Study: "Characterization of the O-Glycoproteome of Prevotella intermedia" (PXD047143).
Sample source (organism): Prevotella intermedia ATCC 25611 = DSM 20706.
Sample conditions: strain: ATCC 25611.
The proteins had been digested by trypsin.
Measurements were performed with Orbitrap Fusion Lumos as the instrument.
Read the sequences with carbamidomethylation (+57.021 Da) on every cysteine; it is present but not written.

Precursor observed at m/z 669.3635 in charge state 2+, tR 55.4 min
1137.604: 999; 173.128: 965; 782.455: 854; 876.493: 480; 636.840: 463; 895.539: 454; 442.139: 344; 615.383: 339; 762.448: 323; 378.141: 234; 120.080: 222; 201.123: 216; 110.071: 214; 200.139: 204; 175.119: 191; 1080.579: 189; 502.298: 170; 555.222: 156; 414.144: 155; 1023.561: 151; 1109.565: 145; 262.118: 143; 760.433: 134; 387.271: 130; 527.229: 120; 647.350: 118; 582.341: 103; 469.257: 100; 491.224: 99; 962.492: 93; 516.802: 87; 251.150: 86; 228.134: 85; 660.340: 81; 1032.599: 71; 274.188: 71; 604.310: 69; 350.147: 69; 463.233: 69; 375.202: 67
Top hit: SLGGFNFLDIVR (99%)
Chemical formula: C62H96N16O17
Calculated mass: 1336.7139 Da
Share of listed intensity explained: 51%
Observed mass: 1336.712 Da
Specificity: one end was not made by the enzyme
Residues whose order the peaks leave open: S1-L2
Ion assignments:
1137.604: 999 [y10]; 173.128: 965 [a2]; 782.455: 854 [unassigned]; 876.493: 480 [y7]; 636.840: 463 [unassigned]; 895.539: 454 [unassigned]; 442.139: 344 [unassigned]; 615.383: 339 [y5]; 762.448: 323 [y6]; 378.141: 234 [unassigned]; 120.080: 222 [F immonium]; 201.123: 216 [b2]; 110.071: 214 [unassigned]; 200.139: 204 [unassigned]; 175.119: 191 [y1]; 1080.579: 189 [y9]; 502.298: 170 [y4]; 555.222: 156 [unassigned]; 414.144: 155 [unassigned]; 1023.561: 151 [y8]; 1109.565: 145 [unassigned]; 262.118: 143 [FN internal]; 760.433: 134 [unassigned]; 387.271: 130 [y3]; 527.229: 120 [unassigned]; 647.350: 118 [unassigned]; 582.341: 103 [unassigned]; 469.257: 100 [unassigned]; 491.224: 99 [unassigned]; 962.492: 93 [unassigned]; 516.802: 87 [unassigned]; 251.150: 86 [unassigned]; 228.134: 85 [LGG internal]; 660.340: 81 [unassigned]; 1032.599: 71 [unassigned]; 274.188: 71 [y2]; 604.310: 69 [unassigned]; 350.147: 69 [unassigned]; 463.233: 69 [unassigned]; 375.202: 67 [NFL internal]